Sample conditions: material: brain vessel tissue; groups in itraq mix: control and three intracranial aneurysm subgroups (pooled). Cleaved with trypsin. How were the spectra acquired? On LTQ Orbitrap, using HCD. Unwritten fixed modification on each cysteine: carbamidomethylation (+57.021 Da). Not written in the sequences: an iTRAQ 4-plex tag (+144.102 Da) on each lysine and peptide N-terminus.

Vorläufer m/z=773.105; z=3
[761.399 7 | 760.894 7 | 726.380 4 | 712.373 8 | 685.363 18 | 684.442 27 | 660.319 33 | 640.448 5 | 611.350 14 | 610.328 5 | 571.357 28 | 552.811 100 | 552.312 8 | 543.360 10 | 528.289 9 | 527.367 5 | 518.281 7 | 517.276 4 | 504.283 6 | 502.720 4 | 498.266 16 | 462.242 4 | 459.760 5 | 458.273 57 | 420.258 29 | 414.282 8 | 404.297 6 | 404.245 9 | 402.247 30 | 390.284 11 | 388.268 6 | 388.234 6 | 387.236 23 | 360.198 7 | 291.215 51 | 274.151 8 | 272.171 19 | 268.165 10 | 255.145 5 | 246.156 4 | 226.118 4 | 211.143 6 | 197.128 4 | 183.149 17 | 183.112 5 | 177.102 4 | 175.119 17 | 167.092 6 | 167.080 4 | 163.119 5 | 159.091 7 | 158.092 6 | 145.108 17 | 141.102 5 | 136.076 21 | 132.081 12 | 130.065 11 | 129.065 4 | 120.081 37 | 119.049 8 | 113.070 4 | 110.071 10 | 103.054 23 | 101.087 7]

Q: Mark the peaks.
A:
291.215 y1
420.258 y2
404.245 y4 2+
504.283 y6 2+
552.811 y7 2+
610.328 y8 2+
760.894 y11 2+
274.151 b1
387.236 b2
458.273 b3
571.357 b4
684.442 b5
402.247 y2-H2O
517.276 y3-H2O
459.760 y5-H2O 2+
246.156 a1
543.360 a4
388.234 internal KD
685.363 internal PAEKD
145.108 whole tag
761.399 y11 2+ isotope

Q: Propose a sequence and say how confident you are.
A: ELAILLGMLDPAEKDEK (99%)

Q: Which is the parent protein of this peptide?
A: Peroxiredoxin-6 (PRDX6, P30041), residues 109 to 125.

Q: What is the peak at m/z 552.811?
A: The signal at m/z 552.811 is annotated y7 2+: the last 7 residues (PAEKDEK), charge 2+.